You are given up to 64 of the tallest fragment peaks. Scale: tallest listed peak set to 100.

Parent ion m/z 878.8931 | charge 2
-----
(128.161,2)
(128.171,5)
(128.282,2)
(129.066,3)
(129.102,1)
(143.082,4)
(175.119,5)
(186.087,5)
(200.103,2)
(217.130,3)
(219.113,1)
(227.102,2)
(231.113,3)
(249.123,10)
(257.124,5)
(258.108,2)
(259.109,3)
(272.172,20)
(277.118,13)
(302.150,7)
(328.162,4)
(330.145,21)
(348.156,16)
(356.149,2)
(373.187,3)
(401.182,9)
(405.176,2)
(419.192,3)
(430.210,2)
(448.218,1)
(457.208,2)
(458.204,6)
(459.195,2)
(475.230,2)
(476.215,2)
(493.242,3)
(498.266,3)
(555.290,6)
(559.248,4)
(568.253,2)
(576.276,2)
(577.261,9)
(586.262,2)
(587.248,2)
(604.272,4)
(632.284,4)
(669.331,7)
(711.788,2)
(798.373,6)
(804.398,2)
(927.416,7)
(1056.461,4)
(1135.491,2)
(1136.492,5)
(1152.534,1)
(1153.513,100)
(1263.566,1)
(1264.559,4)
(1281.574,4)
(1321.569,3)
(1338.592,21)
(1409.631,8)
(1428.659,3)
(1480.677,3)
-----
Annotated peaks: [(175.119, "y1"), (272.172, "y2"), (498.266, "y4"), (555.290, "y5"), (669.331, "y6"), (798.373, "y7"), (927.416, "y8"), (1056.461, "y9"), (1153.513, "y10"), (577.261, "y10^2"), (1281.574, "y11"), (1338.592, "y12"), (1409.631, "y13"), (1480.677, "y14"), (277.118, "b2"), (348.156, "b3"), (419.192, "b4"), (476.215, "b5"), (604.272, "b6"), (1136.492, "y10-NH3"), (568.253, "y10-H2O^2"), (1263.566, "y11-H2O"), (632.284, "y11-H2O^2"), (1321.569, "y12-NH3"), (259.109, "b2-H2O"), (330.145, "b3-H2O"), (401.182, "b4-H2O"), (458.204, "b5-H2O"), (586.262, "b6-H2O"), (587.248, "b6-NH3"), (249.123, "a2"), (448.218, "a5"), (576.276, "a6"), (129.066, "AG internal"), (143.082, "AA internal"), (186.087, "GQ internal"), (200.103, "AAG internal"), (219.113, "FA internal"), (227.102, "PE internal"), (257.124, "AGQ internal"), (328.162, "AAGQ internal")]
Peptide matches:
  EFAAGQPEEENGPEPR 99%
Calculated mass: 1755.7700 Da; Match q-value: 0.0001; Neutral mass: 1755.772 Da; Stretches of unproven order: E1-F2, P13-E14

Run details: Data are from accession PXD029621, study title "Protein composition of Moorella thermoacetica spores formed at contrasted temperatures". Sample species: Moorella thermoacetica ATCC 39073. Conditions of this sample: strain: ATCC 39073; material: spores; treatment: sporulation at 55 °C; medium: meat liver agar; extract: total spore protein extract. Proteolytic enzyme: trypsin. Fragment spectra were generated by HCD and measured on Exactive Plus.